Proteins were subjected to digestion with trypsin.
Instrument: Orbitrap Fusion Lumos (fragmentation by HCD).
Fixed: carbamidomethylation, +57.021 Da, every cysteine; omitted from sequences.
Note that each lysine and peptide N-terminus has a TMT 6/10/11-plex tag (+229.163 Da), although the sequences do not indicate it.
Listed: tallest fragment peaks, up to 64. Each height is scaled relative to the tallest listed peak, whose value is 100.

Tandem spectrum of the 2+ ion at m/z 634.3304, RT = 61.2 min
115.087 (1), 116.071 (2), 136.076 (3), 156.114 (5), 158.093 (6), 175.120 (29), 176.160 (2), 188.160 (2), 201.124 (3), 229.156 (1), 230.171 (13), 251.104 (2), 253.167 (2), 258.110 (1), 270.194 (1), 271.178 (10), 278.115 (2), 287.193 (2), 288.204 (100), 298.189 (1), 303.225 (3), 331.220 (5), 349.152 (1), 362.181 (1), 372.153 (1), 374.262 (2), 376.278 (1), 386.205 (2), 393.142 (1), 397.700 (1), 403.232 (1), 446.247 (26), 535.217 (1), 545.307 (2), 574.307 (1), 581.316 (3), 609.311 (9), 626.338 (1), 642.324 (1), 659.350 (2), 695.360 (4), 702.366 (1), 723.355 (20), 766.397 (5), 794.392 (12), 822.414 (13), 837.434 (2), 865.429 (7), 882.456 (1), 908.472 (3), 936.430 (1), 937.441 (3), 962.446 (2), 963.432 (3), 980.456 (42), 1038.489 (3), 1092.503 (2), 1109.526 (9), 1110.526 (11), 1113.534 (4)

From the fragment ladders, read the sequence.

The precursor sits at m/z 634.3304 with charge 2+, so the neutral mass is 1266.646 Da.

y series from the C-terminal end, starting value H2O + H+ (19.018):
y1 175.120: +156.102 = R
y2 288.204: +113.084 = L/I
y3 403.232: +115.028 = D
y5 545.307: +142.075 = a gap consistent with A + A
y6 659.350: +114.043 = N
y7 822.414: +163.064 = Y
y8 937.441: +115.027 = D
Intact peptide (MH+) less the final y ion: 330.21 = T with the terminal +229.16

b ladder (N-terminus first), start = proton (1.007):
b1 331.220: +330.213 = T with the terminal +229.16
b2 446.247: +115.027 = D
b3 609.311: +163.064 = Y
b4 723.355: +114.044 = N
b5 794.392: +71.037 = A
b6 865.429: +71.037 = A
b7 980.456: +115.027 = D
From: last b ion; to: whole peptide (MH+ - H2O); difference: 269.19 = a gap consistent with L/I + R

The peptide assignment is TDYNAADIR, for which the calculated mass is 1266.641 Da. Note that the steps do not separate L from I.

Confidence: very high
Peaks accounted for: 175.120 y1 | 288.204 y2 | 403.232 y3 | 545.307 y5 | 659.350 y6 | 822.414 y7 | 937.441 y8 | 331.220 b1 | 446.247 b2 | 609.311 b3 | 723.355 b4 | 794.392 b5 | 865.429 b6 | 980.456 b7 | 158.093 y1-NH3 | 270.194 y2-H2O | 271.178 y2-NH3 | 386.205 y3-NH3 | 642.324 y6-NH3 | 962.446 b7-H2O | 963.432 b7-NH3 | 303.225 a1 | 581.316 a3 | 695.360 a4 | 766.397 a5 | 837.434 a6 | 258.110 int AAD | 278.115 int YN | 349.152 int YNA | 372.153 int NAAD | 393.142 int DYN | 136.076 immonium Y | 230.171 tag ion